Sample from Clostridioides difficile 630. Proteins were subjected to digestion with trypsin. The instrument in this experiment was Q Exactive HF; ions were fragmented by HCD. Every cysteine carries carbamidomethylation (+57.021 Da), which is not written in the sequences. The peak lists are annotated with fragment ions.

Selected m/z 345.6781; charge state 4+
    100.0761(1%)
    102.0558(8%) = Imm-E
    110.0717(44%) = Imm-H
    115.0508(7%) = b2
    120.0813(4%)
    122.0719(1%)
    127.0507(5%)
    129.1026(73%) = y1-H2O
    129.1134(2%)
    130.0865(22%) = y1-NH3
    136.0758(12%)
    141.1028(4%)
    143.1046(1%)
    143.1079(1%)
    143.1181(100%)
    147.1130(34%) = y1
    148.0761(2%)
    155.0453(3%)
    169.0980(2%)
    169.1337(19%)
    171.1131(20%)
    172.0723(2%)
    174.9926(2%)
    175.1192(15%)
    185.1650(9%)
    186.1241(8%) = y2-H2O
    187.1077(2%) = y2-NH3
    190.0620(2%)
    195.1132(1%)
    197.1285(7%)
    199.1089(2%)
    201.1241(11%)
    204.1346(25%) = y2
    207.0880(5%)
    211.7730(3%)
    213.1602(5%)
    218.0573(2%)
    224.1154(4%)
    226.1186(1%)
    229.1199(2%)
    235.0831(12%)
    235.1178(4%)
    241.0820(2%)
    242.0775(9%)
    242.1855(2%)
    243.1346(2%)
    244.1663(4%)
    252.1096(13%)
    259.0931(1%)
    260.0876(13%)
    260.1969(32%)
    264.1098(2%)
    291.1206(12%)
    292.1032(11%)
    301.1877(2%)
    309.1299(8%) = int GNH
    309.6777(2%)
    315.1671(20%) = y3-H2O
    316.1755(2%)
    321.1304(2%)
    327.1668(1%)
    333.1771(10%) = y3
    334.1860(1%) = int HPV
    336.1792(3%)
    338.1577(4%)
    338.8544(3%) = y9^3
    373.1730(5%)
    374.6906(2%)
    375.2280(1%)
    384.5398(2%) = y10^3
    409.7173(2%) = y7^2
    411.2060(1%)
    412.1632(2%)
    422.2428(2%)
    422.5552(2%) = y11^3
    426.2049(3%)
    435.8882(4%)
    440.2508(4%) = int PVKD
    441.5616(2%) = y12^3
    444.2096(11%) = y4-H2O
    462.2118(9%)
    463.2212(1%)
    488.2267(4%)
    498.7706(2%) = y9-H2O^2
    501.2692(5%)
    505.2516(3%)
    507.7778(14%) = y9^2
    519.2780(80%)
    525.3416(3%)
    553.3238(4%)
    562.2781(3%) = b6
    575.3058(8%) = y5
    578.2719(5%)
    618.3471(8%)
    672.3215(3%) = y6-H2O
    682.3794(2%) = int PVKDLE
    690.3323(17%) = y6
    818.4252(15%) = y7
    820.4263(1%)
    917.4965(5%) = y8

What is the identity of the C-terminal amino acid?
Lysine (K)

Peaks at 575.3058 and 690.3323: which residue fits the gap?
Subtraction gives 115.0265, which matches the residue mass of aspartate (D) (115.0269).

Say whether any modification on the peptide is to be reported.
The answer is no.

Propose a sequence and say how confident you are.
GGNHPVKDLEEGK
Certainty: 0.99

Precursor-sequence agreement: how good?
We calculate m/z 345.6783, so the error is -0.6 ppm.

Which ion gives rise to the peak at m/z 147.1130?
m/z 147.1130 corresponds to y1, i.e. the last residue (K), charge 1+.

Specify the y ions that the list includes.
y1, y2, y3, y5, y6, y7, y8, y9, y10, y11 and y12.